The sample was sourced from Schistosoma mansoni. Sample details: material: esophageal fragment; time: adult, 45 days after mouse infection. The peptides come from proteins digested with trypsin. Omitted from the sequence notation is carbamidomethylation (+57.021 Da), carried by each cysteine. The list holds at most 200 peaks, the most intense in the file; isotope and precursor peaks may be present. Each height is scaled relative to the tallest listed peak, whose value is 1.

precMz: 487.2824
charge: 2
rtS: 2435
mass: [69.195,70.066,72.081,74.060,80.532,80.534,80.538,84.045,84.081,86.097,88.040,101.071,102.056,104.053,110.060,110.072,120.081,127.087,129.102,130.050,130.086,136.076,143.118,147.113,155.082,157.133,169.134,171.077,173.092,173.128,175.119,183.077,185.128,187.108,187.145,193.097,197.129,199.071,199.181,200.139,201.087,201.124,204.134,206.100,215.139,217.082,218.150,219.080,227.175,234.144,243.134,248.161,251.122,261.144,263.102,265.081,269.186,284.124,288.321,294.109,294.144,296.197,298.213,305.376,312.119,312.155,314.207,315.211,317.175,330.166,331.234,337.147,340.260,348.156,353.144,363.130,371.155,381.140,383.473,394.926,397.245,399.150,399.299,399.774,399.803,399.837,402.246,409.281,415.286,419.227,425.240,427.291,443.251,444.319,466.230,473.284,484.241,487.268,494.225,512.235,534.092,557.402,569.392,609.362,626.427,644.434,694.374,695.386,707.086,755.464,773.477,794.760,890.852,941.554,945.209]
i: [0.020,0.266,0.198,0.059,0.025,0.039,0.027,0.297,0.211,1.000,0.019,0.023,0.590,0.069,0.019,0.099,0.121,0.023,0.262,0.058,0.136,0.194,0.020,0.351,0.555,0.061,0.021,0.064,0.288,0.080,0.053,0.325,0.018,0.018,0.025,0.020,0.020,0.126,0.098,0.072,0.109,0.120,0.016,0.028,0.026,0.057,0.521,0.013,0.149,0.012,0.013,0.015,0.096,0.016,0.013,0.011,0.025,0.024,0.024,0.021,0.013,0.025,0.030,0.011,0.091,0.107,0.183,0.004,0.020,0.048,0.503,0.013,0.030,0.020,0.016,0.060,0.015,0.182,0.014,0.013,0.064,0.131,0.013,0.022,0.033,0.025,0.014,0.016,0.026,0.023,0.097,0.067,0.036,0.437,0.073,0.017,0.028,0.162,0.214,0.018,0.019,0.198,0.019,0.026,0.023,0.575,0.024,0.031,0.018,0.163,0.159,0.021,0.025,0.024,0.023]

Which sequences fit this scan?
1) EAESLLLAK 99%

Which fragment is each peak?
147.113 is y1 +K | 218.150 is y2 +A | 331.234 is y3 +L | 444.319 is y4 +L | 557.402 is y5 +L | 644.434 is y6 +S | 773.477 is y7 +E | 201.087 is b2 +EA | 129.102 is y1-H2O | 130.086 is y1-NH3 | 200.139 is y2-H2O | 201.124 is y2-NH3 | 314.207 is y3-NH3 | 427.291 is y4-NH3 | 626.427 is y6-H2O | 755.464 is y7-H2O | 183.077 is b2-H2O | 312.119 is b3-H2O | 399.150 is b4-H2O | 512.235 is b5-H2O | 102.056 is a1 | 173.092 is a2 | 157.133 is internal LA-CO | 185.128 is internal LA | 199.071 is internal ES-H2O | 199.181 is internal LL-CO | 217.082 is internal ES | 227.175 is internal LL | 298.213 is internal LLA | 312.155 is internal ESL-H2O | 330.166 is internal ESL | 340.260 is internal LLL | 443.251 is internal ESLL | 84.045 is immonium E-H2O | 84.081 is immonium K-NH3 | 86.097 is immonium L/I | 315.211 is y3-NH3 isotope

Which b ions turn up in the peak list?
b2.

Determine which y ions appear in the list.
y1, y2, y3, y4, y5, y6 and y7.

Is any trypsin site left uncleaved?
The peptide contains none.